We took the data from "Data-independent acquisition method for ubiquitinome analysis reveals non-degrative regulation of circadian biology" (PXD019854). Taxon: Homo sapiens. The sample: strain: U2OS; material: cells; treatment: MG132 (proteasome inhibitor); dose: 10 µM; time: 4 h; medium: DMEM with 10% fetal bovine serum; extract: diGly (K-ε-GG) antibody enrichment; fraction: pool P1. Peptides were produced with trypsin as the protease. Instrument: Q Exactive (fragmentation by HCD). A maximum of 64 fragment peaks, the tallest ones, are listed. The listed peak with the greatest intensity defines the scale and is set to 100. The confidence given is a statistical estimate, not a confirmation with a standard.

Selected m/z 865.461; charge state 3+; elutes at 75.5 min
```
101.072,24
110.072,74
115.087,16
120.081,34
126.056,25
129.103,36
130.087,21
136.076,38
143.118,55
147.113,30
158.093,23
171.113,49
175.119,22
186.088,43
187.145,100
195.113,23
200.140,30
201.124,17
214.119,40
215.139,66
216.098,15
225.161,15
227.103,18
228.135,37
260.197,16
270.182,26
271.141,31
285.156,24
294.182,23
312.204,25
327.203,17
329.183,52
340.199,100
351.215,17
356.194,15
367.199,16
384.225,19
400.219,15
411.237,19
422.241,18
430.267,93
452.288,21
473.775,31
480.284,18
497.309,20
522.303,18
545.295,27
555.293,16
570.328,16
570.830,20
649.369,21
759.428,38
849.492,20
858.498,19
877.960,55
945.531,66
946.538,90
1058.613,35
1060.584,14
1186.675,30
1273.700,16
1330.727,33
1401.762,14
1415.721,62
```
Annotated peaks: y1 +K at 147.11 | y2 +F at 294.18 | y3 +Q at 422.24 | y5 +NI at 649.37 | y7 +SL at 849.49 | y8 +P at 946.54 | y8^2 at 473.78 | y9 +N at 1060.58 | y12 +PEE at 1415.72 | y14^2 +PK(gg) at 877.96 | b2 +GL at 171.11 | b3 +V at 270.18 | b4 +N at 384.23 | b5 +L at 497.31 | y1-18 at 129.10 | y1-17 at 130.09 | b4-17 at 367.20 | b5-17 at 480.28 | a2 at 143.12 | int(SGA) at 216.10 | int(LVN) at 327.20 | int(LQS) at 329.18 | int(NLQ) at 356.19 | int(APK(gg)) at 411.24 | imm(Q) at 101.07 | imm(F) at 120.08
Proposed peptides:
#1 GLVNLQSGAPK(gg)PEENPSLNIQFK: 99%
Modified residues: a diglycine remnant of ubiquitin on K11 | Molecular formula: C114H184N32O37 | Calculated mass: 2593.3500 Da | Cleavages seen: 13 of 22 | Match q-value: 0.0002 | Taxon: Homo sapiens